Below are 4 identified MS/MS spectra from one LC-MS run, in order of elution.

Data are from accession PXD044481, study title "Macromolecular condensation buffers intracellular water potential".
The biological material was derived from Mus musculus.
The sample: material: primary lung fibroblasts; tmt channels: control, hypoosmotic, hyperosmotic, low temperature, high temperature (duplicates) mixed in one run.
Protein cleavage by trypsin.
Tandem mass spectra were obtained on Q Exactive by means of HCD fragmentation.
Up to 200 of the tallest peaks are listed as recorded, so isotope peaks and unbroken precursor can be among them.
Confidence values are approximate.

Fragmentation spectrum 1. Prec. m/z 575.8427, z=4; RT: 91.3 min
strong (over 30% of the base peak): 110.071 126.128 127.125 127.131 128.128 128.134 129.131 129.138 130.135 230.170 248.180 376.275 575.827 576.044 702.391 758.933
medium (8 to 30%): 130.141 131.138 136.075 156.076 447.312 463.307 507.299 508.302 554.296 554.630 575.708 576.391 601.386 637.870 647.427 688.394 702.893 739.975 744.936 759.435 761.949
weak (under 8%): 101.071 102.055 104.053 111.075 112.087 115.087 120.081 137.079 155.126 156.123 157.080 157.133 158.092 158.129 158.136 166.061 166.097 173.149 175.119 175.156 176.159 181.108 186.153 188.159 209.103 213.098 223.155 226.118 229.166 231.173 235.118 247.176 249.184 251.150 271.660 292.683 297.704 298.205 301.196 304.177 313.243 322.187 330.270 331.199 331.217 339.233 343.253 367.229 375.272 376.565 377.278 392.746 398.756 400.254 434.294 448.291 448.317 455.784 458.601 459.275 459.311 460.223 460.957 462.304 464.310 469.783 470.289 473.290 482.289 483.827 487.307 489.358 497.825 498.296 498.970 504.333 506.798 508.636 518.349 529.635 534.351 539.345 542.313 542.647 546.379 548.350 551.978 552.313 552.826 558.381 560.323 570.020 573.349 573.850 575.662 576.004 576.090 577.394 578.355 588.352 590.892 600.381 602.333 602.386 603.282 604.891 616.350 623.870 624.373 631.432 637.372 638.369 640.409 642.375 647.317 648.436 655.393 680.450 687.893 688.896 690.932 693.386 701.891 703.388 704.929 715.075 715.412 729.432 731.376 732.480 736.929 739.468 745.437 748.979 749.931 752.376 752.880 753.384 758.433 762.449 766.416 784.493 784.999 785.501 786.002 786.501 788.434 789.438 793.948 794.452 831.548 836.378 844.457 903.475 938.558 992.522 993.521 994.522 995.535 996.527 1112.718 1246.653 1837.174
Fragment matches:
m/z 101.071: Imm-Q
m/z 102.055: Imm-E
m/z 110.071: Imm-H
m/z 111.075: Imm-H 13C
m/z 126.128: tag reporter
m/z 127.125: tag reporter
m/z 127.131: tag reporter
m/z 128.128: tag reporter
m/z 128.134: tag reporter
m/z 129.131: tag reporter
m/z 129.138: tag reporter
m/z 130.135: tag reporter
m/z 130.141: tag reporter
m/z 131.138: tag reporter
m/z 181.108: HA-CO internal
m/z 209.103: HA internal
m/z 223.155: y2-H2O++
m/z 230.170: tag ion
m/z 231.173: tag ion 13C
m/z 251.150: LH internal
m/z 322.187: LHA internal
m/z 331.217: b1+
m/z 376.275: y1+
m/z 377.278: y1+ 13C
m/z 392.746: y5++
m/z 459.275: b2+
m/z 459.311: K(+229.16)E-CO internal
m/z 463.307: y2+
m/z 464.310: y2+ 13C
m/z 473.290: DK(+229.16) internal
m/z 487.307: K(+229.16)E internal
m/z 542.313: b3-H2O+
m/z 551.978: b10+++
m/z 552.313: b10+++ 13C
m/z 558.381: y3-H2O+
m/z 560.323: b3+
m/z 573.349: b6++
m/z 573.850: b6++ 13C
m/z 602.333: DK(+229.16)E internal
m/z 616.350: K(+229.16)EE internal
m/z 637.870: b7++
m/z 638.369: b7++ 13C
m/z 647.427: y4+
m/z 648.436: y4+ 13C
m/z 655.393: b4-H2O+
m/z 693.386: b8-H2O++
m/z 702.391: b8++
m/z 702.893: b8++ 13C
m/z 703.388: b8++ 13C2
m/z 715.412: LDK(+229.16)E internal
m/z 729.432: K(+229.16)EEL internal
m/z 731.376: DK(+229.16)EE internal
m/z 749.931: b9-H2O++
m/z 758.933: b9++
m/z 759.435: b9++ 13C
m/z 784.493: y5+
m/z 785.501: y5+ 13C
m/z 788.434: b5+
m/z 789.438: b5+ 13C
Call: (+229.16)-TQTLDK(+229.16)EELHALSK(+229.16) (confidence 0.99)
Source protein: Polyamine deacetylase HDAC10 (Hdac10, Q6P3E7); Precursor neutral mass: 2299.342 Da; Order not shown by the fragments: L4-D5, A11-L12

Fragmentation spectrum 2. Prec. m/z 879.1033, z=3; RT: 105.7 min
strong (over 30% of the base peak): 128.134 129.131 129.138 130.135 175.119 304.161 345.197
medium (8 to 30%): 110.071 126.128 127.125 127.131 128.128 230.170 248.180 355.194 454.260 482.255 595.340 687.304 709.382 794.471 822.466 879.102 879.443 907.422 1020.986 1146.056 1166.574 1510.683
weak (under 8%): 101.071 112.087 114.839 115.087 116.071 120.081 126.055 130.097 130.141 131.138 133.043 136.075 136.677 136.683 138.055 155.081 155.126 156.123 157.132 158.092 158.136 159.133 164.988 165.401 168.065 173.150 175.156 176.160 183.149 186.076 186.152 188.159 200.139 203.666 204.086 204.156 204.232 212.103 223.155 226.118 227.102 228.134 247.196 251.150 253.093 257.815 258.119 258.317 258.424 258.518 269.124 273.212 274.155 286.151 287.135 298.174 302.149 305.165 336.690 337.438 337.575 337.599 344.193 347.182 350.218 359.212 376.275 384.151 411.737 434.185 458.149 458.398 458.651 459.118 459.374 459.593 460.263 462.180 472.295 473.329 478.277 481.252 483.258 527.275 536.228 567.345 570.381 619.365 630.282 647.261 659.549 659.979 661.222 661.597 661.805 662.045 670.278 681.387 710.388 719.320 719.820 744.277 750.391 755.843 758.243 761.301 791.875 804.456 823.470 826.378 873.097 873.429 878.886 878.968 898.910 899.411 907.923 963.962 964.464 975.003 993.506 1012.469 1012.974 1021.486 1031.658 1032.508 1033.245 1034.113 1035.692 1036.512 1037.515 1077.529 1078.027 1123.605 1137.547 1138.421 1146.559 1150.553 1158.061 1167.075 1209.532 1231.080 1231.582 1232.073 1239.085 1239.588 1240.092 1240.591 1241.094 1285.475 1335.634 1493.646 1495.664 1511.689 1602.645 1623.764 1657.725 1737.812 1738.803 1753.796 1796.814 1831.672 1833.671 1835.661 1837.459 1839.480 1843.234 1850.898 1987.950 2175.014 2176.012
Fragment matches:
m/z 101.071: Imm-Q
m/z 110.071: Imm-H
m/z 112.087: Imm-R-NH3
m/z 120.081: Imm-F
m/z 126.128: tag reporter
m/z 127.125: tag reporter
m/z 127.131: tag reporter
m/z 128.128: tag reporter
m/z 128.134: tag reporter
m/z 129.131: tag reporter
m/z 129.138: tag reporter
m/z 130.135: tag reporter
m/z 130.141: tag reporter
m/z 131.138: tag reporter
m/z 133.043: Imm-C(cam)
m/z 155.081: PG internal
m/z 158.092: y1-NH3+
m/z 175.119: y1+
m/z 200.139: IN-CO internal
m/z 212.103: NP internal
m/z 223.155: HI-CO internal
m/z 228.134: IN internal
m/z 230.170: tag ion
m/z 251.150: HI internal
m/z 269.124: GPN internal
m/z 286.151: y2-H2O+
m/z 287.135: y2-NH3+
m/z 298.174: b3++
m/z 302.149: PGF internal
m/z 304.161: y2+
m/z 305.165: y2+ 13C
m/z 345.197: b1+
m/z 355.194: b4++
m/z 384.151: GPND internal
m/z 411.737: b5++
m/z 454.260: a2+
m/z 460.263: b6++
m/z 462.180: PGFC(+57.02) internal
m/z 478.277: HINL internal
m/z 482.255: b2+
m/z 483.258: b2+ 13C
m/z 527.275: y9++
m/z 567.345: a3+
m/z 595.340: b3+
m/z 630.282: y5+
m/z 647.261: PGFC(+57.02)GQ internal
m/z 670.278: y6-NH3+
m/z 681.387: a4+
m/z 687.304: y6+
m/z 709.382: b4+
m/z 710.388: b4+ 13C
m/z 794.471: a5+
m/z 804.456: b5-H2O+
m/z 822.466: b5+
m/z 823.470: b5+ 13C
m/z 826.378: y7-NH3+
m/z 873.097: precursor-H2O+++
m/z 873.429: precursor-H2O+++ 13C
m/z 879.102: precursor+++
m/z 879.443: precursor+++ 13C
m/z 898.910: y16-NH3++
m/z 899.411: y16-NH3++ 13C
m/z 907.422: y16++
m/z 907.923: y16++ 13C
m/z 963.962: y17++
m/z 964.464: y17++ 13C
m/z 975.003: b15++
m/z 1012.469: y18-NH3++
m/z 1012.974: y18-NH3++ 13C
m/z 1020.986: y18++
m/z 1021.486: y18++ 13C
m/z 1036.512: y9-NH3+
m/z 1037.515: y9-NH3+ 13C
m/z 1077.529: y19++
m/z 1078.027: y19++ 13C
m/z 1123.605: b8+
m/z 1137.547: y20-NH3++
m/z 1146.056: y20++
m/z 1146.559: y20++ 13C
m/z 1150.553: y10-NH3+
m/z 1158.061: b19-NH3++
m/z 1166.574: b19++
m/z 1167.075: b19++ 13C
m/z 1335.634: y12-NH3+
m/z 1495.664: y13-NH3+
m/z 1796.814: y16-NH3+
Call: (+229.16)-DHINLPGFC(+57.02)GQNPLRGPNDER (confidence 0.99)
Precursor neutral mass: 2634.288 Da; Order not shown by the fragments: G7-F8, C9-N12, P13-R15, P17-D19

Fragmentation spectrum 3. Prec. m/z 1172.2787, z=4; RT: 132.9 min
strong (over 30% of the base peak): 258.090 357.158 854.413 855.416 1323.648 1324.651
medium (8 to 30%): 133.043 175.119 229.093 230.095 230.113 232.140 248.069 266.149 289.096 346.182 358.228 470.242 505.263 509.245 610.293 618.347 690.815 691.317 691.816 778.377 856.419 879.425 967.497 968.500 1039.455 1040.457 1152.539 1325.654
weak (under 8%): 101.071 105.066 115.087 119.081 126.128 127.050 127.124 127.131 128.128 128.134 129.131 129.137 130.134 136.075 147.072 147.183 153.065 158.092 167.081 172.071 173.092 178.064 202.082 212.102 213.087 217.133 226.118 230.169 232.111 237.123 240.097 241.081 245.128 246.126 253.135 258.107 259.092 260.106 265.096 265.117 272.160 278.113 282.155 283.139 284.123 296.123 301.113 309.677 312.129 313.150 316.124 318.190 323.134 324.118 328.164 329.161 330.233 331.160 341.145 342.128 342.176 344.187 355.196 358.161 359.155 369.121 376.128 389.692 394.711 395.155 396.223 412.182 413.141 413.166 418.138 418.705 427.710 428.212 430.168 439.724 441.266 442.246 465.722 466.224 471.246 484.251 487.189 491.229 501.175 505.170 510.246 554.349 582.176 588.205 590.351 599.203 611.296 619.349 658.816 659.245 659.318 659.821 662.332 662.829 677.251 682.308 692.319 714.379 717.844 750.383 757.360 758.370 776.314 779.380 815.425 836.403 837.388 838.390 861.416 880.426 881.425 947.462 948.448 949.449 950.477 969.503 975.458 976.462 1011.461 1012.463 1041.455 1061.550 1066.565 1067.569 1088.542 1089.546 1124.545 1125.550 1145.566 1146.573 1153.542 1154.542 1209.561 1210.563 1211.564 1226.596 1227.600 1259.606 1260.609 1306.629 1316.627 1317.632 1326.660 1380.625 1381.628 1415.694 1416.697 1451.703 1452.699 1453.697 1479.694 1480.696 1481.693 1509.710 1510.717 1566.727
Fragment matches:
m/z 101.071: Imm-Q
m/z 126.128: tag reporter
m/z 127.124: tag reporter
m/z 127.131: tag reporter
m/z 128.128: tag reporter
m/z 128.134: tag reporter
m/z 129.131: tag reporter
m/z 129.137: tag reporter
m/z 130.134: tag reporter
m/z 133.043: Imm-C(cam)
m/z 136.075: Imm-Y
m/z 158.092: y1-NH3+
m/z 172.071: GN internal
m/z 173.092: TA internal
m/z 175.119: y1+
m/z 202.082: NS internal
m/z 212.102: TQ-H2O internal
m/z 217.133: PF-CO internal
m/z 229.093: GNG internal
m/z 230.095: PC(+57.02)-CO internal
m/z 230.113: TQ internal
m/z 230.169: tag ion
m/z 232.111: C(+57.02)V-CO internal
m/z 232.140: y2+
m/z 237.123: TY-CO internal
m/z 240.097: QE-H2O internal
m/z 245.128: PF internal
m/z 248.069: SC(+57.02) internal
m/z 258.090: PC(+57.02) internal
m/z 258.107: QE internal
m/z 259.092: PC(+57.02) internal 13C
m/z 260.106: C(+57.02)V internal
m/z 265.117: TY internal
m/z 272.160: TAV internal
m/z 278.113: YN internal
m/z 284.123: GEP internal
m/z 289.096: C(+57.02)Q internal
m/z 301.113: NGE internal
m/z 313.150: TQT-H2O internal
m/z 316.124: NSN internal
m/z 330.233: a1+
m/z 331.160: TQT internal
m/z 341.145: QET-H2O internal
m/z 342.176: LGNG internal
m/z 346.182: y3+
m/z 357.158: PC(+57.02)V internal
m/z 358.161: PC(+57.02)V internal 13C
m/z 358.228: b1+
m/z 359.155: QET internal
m/z 376.128: SC(+57.02)Q internal
m/z 412.182: FTY internal
m/z 418.138: C(+57.02)QE internal
m/z 418.705: y7-H2O++
m/z 427.710: y7++
m/z 428.212: y7++ 13C
m/z 441.266: b2-CH4SO+
m/z 470.242: PC(+57.02)VL internal
m/z 471.246: PC(+57.02)VL internal 13C
m/z 484.251: y8++
m/z 505.170: SC(+57.02)QE internal
m/z 505.263: b2+
m/z 509.245: y4+
m/z 510.246: y4+ 13C
m/z 554.349: b3-CH4SO+
m/z 590.351: a3+
m/z 610.293: y5+
m/z 611.296: y5+ 13C
m/z 618.347: b3+
m/z 619.349: b3+ 13C
m/z 662.332: y11++
m/z 662.829: y11++ 13C
m/z 714.379: b4-CH4SO+
m/z 717.844: y12-H2O++
m/z 750.383: a4+
m/z 757.360: y6+
m/z 758.370: y6+ 13C
m/z 778.377: b4+
m/z 779.380: b4+ 13C
m/z 815.425: b5-CH4SO+
m/z 836.403: y7-H2O+
m/z 837.388: y7-NH3+
m/z 838.390: y7-NH3+ 13C
m/z 854.413: y7+
m/z 855.416: y7+ 13C
m/z 856.419: y7+ 13C2
m/z 861.416: b5-H2O+
m/z 879.425: b5+
m/z 880.426: b5+ 13C
m/z 881.425: b5+ 13C2
m/z 950.477: y8-NH3+
m/z 967.497: y8+
m/z 968.500: y8+ 13C
m/z 969.503: y8+ 13C2
m/z 975.458: b6-CH4SO+
m/z 976.462: b6-CH4SO+ 13C
m/z 1011.461: a6+
m/z 1012.463: a6+ 13C
m/z 1039.455: b6+
m/z 1040.457: b6+ 13C
m/z 1041.455: b6+ 13C2
m/z 1066.565: y9+
m/z 1067.569: y9+ 13C
m/z 1088.542: b7-CH4SO+
m/z 1089.546: b7-CH4SO+ 13C
m/z 1124.545: a7+
m/z 1125.550: a7+ 13C
m/z 1145.566: b8-CH4SO+
m/z 1146.573: b8-CH4SO+ 13C
m/z 1152.539: b7+
m/z 1153.542: b7+ 13C
m/z 1154.542: b7+ 13C2
m/z 1209.561: b8+
m/z 1210.563: b8+ 13C
m/z 1211.564: b8+ 13C2
m/z 1226.596: y10+
m/z 1227.600: y10+ 13C
m/z 1259.606: b9-CH4SO+
m/z 1260.609: b9-CH4SO+ 13C
m/z 1306.629: y11-NH3+
m/z 1316.627: b10-CH4SO+
m/z 1317.632: b10-CH4SO+ 13C
m/z 1323.648: y11+
m/z 1324.651: y11+ 13C
m/z 1325.654: y11+ 13C2
m/z 1326.660: y11+ 13C3
m/z 1380.625: b10+
m/z 1381.628: b10+ 13C
m/z 1415.694: b11-CH4SO+
m/z 1416.697: b11-CH4SO+ 13C
m/z 1451.703: a11+
m/z 1452.699: y12+
m/z 1453.697: y12+ 13C
m/z 1479.694: b11+
m/z 1480.696: b11+ 13C
m/z 1481.693: b11+ 13C2
m/z 1509.710: y13+
m/z 1510.717: y13+ 13C
m/z 1566.727: b12+
Call: (+229.16)-QM(+15.99)LC(+57.02)TC(+57.02)LGNGVSC(+57.02)QETAVTQTYGGNSNGEPC(+57.02)VLPFTYNGR (confidence 0.99)
Source protein: Fibronectin (Fn1, P11276); Precursor neutral mass: 4685.086 Da; Order not shown by the fragments: N9-G10, C13-N27

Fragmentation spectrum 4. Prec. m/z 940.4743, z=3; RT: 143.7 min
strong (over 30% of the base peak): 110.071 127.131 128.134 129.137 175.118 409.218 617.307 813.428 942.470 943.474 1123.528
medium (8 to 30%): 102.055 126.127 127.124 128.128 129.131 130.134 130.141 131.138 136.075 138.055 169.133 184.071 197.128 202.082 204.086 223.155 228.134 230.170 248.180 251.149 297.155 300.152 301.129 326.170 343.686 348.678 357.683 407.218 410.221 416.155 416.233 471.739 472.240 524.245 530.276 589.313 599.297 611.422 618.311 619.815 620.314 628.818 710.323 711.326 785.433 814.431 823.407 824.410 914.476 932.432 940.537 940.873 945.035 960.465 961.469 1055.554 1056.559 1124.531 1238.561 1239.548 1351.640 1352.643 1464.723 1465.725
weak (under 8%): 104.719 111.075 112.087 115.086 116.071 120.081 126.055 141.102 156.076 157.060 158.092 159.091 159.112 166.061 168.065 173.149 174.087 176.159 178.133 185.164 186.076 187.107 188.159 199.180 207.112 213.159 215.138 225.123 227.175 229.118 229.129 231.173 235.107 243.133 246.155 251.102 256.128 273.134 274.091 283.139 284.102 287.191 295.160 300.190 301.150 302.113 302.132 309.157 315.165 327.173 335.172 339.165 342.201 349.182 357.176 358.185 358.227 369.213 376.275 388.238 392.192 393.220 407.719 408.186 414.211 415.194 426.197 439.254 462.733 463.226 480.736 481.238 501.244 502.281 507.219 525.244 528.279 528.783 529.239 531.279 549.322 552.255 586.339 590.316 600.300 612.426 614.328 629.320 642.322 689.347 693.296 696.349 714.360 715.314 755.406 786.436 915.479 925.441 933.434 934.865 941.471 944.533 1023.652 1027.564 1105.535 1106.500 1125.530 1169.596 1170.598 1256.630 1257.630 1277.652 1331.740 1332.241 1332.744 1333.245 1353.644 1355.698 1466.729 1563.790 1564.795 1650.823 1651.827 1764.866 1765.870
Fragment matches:
m/z 102.055: Imm-E
m/z 110.071: Imm-H
m/z 111.075: Imm-H 13C
m/z 112.087: Imm-R-NH3
m/z 126.127: tag reporter
m/z 127.124: tag reporter
m/z 127.131: tag reporter
m/z 128.128: tag reporter
m/z 128.134: tag reporter
m/z 129.131: tag reporter
m/z 129.137: tag reporter
m/z 130.134: tag reporter
m/z 130.141: tag reporter
m/z 131.138: tag reporter
m/z 136.075: Imm-Y
m/z 158.092: y1-NH3+
m/z 159.091: Imm-W
m/z 159.112: SV-CO internal
m/z 169.133: PV-CO internal
m/z 174.087: NS-CO internal
m/z 175.118: y1+
m/z 184.071: NS-H2O internal
m/z 185.164: VL-CO internal
m/z 187.107: SV internal
m/z 197.128: PV internal
m/z 199.180: LL-CO internal
m/z 202.082: NS internal
m/z 207.112: YA-CO internal
m/z 213.159: VL internal
m/z 215.138: EI-CO internal
m/z 223.155: HL-CO internal
m/z 225.123: EI-H2O internal
m/z 227.175: LL internal
m/z 228.134: IN internal
m/z 229.118: VE internal
m/z 229.129: y2-NH3+
m/z 230.170: tag ion
m/z 231.173: tag ion 13C
m/z 235.107: YA internal
m/z 243.133: EI internal
m/z 246.155: y2+
m/z 251.149: HL internal
m/z 273.134: YH-CO internal
m/z 283.139: NSV-H2O internal
m/z 287.191: b1+
m/z 297.155: INS-H2O internal
m/z 300.190: SVL internal
m/z 301.129: YH internal
m/z 301.150: NSV internal
m/z 302.113: WD internal
m/z 302.132: YH internal 13C
m/z 315.165: INS internal
m/z 326.170: PVE internal
m/z 327.173: PVE internal 13C
m/z 339.165: EIN-H2O internal
m/z 342.201: VEI internal
m/z 357.176: EIN internal
m/z 388.238: a2+
m/z 392.192: y3-NH3+
m/z 409.218: y3+
m/z 410.221: y3+ 13C
m/z 414.211: YHL internal
m/z 415.194: LWD internal
m/z 416.155: DYH internal
m/z 416.233: b2+
m/z 439.254: PVEI internal
m/z 480.736: y7++
m/z 481.238: y7++ 13C
m/z 502.281: a3+
m/z 507.219: y4-NH3+
m/z 524.245: y4+
m/z 525.244: y4+ 13C
m/z 529.239: LDYH internal
m/z 530.276: b3+
m/z 531.279: b3+ 13C
m/z 552.255: HLWD internal
m/z 589.313: a4+
m/z 590.316: a4+ 13C
m/z 599.297: b4-H2O+
m/z 600.300: b4-H2O+ 13C
m/z 617.307: b4+
m/z 618.311: b4+ 13C
m/z 693.296: y5-NH3+
m/z 696.349: b5-H2O+
m/z 710.323: y5+
m/z 711.326: y5+ 13C
m/z 714.360: b5+
m/z 785.433: a6+
m/z 786.436: a6+ 13C
m/z 813.428: b6+
m/z 814.431: b6+ 13C
m/z 823.407: y6+
m/z 824.410: y6+ 13C
m/z 914.476: a7+
m/z 915.479: a7+ 13C
m/z 925.441: b7-NH3+
m/z 942.470: b7+
m/z 943.474: b7+ 13C
m/z 960.465: y7+
m/z 961.469: y7+ 13C
m/z 1027.564: a8+
m/z 1055.554: b8+
m/z 1056.559: b8+ 13C
m/z 1106.500: y8-NH3+
m/z 1123.528: y8+
m/z 1124.531: y8+ 13C
m/z 1125.530: y8+ 13C2
m/z 1169.596: b9+
m/z 1170.598: b9+ 13C
m/z 1238.561: y9+
m/z 1256.630: b10+
m/z 1257.630: b10+ 13C
m/z 1351.640: y10+
m/z 1352.643: y10+ 13C
m/z 1353.644: y10+ 13C2
m/z 1355.698: b11+
m/z 1464.723: y11+
m/z 1465.725: y11+ 13C
m/z 1466.729: y11+ 13C2
m/z 1563.790: y12+
m/z 1564.795: y12+ 13C
m/z 1650.823: y13+
m/z 1651.827: y13+ 13C
m/z 1764.866: y14+
m/z 1765.870: y14+ 13C
Call: (+229.16)-GENSPVEINSVLLDYHLWDYAR (confidence 0.99)
Source protein: Queuosine 5'-phosphate N-glycosylase/hydrolase (QNG1, G3X8U3); Precursor neutral mass: 2818.401 Da; Order not shown by the fragments: none